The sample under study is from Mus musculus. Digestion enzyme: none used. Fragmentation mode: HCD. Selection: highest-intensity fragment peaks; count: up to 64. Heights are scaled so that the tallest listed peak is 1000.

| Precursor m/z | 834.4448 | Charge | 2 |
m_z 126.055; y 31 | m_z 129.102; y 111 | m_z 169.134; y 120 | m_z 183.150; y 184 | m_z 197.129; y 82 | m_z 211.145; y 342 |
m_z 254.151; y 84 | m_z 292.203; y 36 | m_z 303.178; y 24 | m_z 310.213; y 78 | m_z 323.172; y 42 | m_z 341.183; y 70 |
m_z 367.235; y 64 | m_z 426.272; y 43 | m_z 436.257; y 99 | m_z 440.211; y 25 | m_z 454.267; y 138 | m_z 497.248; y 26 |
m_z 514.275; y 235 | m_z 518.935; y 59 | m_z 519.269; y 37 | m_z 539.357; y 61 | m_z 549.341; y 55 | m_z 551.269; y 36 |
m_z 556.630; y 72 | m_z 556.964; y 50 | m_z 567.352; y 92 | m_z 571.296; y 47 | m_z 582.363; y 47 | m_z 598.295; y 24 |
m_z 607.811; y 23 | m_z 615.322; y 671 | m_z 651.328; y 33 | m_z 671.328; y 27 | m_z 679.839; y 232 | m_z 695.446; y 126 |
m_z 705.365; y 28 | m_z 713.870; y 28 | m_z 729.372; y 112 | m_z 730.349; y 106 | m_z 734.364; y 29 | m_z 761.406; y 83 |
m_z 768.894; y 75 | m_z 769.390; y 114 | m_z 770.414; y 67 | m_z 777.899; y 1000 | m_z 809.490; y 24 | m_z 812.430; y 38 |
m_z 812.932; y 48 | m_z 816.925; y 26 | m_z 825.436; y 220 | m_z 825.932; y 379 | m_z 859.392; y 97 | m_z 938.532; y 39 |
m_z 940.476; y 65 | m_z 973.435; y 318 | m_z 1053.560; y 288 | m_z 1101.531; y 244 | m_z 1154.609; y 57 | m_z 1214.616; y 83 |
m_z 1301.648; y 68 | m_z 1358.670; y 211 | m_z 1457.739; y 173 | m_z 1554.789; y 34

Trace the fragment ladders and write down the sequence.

The precursor, m/z 834.4448 with charge state 2+, has neutral mass 1666.875 Da.

Beginning at water plus a proton (19.018), read the y ions from the C-terminus:
y2 303.178: +284.160 = a gap, perhaps Q + R
y4 514.275: +211.097 = a gap, perhaps N + P
y5 615.322: +101.047 = T
y6 730.349: +115.027 = D
y7 859.392: +129.043 = E
y8 973.435: +114.043 = N
y9 1101.531: +128.096 = K
y10 1214.616: +113.085 = L/I
y11 1301.648: +87.032 = S
y12 1358.670: +57.022 = G
y13 1457.739: +99.069 = V
y14 1554.789: +97.050 = P
Remaining mass between the last y ion and MH+: 113.09 = L/I

b ladder as read from the N-terminus, with a proton (1.007) as the base:
b2 211.145: +210.138 = a gap, perhaps L/I + P
b3 310.213: +99.068 = V
b4 367.235: +57.022 = G
b5 454.267: +87.032 = S
b6 567.352: +113.085 = L/I
b7 695.446: +128.094 = K
b8 809.490: +114.044 = N
b9 938.532: +129.042 = E
b10 1053.560: +115.028 = D
b11 1154.609: +101.049 = T

From these steps alone: LPVGSLKNEDT{211.097}{284.160}. L = Leu or Ile.

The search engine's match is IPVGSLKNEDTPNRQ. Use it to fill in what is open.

Gap 211.097 -> PN (211.096)
Gap 284.160 -> RQ (284.160)
The peptide's calculated mass is 1666.864 Da.

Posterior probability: 99%
What each peak is:
mz,ion
169.134,internal PV-28
183.150,a2
197.129,internal PV
211.145,b2
254.151,internal PVG
292.203,b3-18
303.178,y2
310.213,b3
341.183,internal PVGS
367.235,b4
426.272,a5
436.257,b5-18
454.267,b5
497.248,y4-17
514.275,y4
539.357,a6
549.341,b6-18
551.269,y9^2
567.352,b6
582.363,internal PVGSLK
598.295,y5-17
607.811,y10^2
615.322,y5
651.328,y11^2
671.328,y12-17^2
679.839,y12^2
695.446,b7
729.372,y13^2
730.349,y6
761.406,b14^2
768.894,y14-18^2
769.390,y14-17^2
777.899,y14^2
809.490,b8
825.436,parent-18^2
825.932,parent-17^2
859.392,y7
938.532,b9
973.435,y8
1053.560,b10
1101.531,y9
1154.609,b11
1214.616,y10
1301.648,y11
1358.670,y12
1457.739,y13
1554.789,y14